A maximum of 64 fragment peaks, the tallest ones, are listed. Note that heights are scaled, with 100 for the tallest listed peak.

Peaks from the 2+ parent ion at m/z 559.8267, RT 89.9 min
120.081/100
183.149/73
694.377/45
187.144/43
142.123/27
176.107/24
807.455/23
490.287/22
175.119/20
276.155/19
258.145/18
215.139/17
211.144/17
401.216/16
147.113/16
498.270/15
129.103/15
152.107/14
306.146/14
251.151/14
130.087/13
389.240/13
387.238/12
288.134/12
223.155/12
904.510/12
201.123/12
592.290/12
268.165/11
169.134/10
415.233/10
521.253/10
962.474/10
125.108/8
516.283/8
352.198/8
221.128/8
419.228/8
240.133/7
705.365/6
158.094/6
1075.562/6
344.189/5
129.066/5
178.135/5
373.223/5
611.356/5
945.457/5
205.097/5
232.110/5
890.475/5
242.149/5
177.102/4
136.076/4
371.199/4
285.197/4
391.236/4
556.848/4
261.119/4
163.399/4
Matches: {"LTPLGFTIEK": 0.99}
Mods: none; Elemental formula: C53H87N11O15; Mass error: +0.5 ppm; Backbone bonds with an ion: 7 of 9; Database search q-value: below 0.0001; Source protein: Succinyl-diaminopimelate desuccinylase (dapE, B4EY70); Position in protein: 33-42; Species: Proteus mirabilis; Measured neutral mass: 1117.639 Da
Identified fragments: 147.113 -> y1; 276.155 -> y2; 389.240 -> y3; 490.287 -> y4; 694.377 -> y6; 807.455 -> y7; 904.510 -> y8; 215.139 -> b2; 129.103 -> y1-H2O; 130.087 -> y1-NH3; 258.145 -> y2-H2O; 611.356 -> b6-H2O; 187.144 -> a2; 177.102 -> int(GF-CO); 183.149 -> int(PL-CO); 205.097 -> int(GF); 211.144 -> int(PL); 268.165 -> int(PLG); 288.134 -> int(GFT-H2O); 306.146 -> int(GFT); 415.233 -> int(PLGF); 419.228 -> int(LGFT); 516.283 -> int(PLGFT); 120.081 -> immonium F
Further peaks fit a co-eluting peptide: FTTIHIQELAC(cam)VSR, charge 3, m/z 558.96; its peaks: 175.119 -> y1; 521.253 -> y4; 592.290 -> y5; 705.365 -> y6; 962.474 -> y8; 1075.562 -> y9

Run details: Organisms in this study: Candida albicans and Proteus mirabilis HI4320. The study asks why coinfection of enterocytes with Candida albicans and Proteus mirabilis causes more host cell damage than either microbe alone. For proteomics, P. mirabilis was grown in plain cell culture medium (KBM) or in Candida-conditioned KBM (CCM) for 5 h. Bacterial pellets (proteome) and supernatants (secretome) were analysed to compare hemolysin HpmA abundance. The digest was prepared with trypsin. Note that the instrument was Q Exactive HF.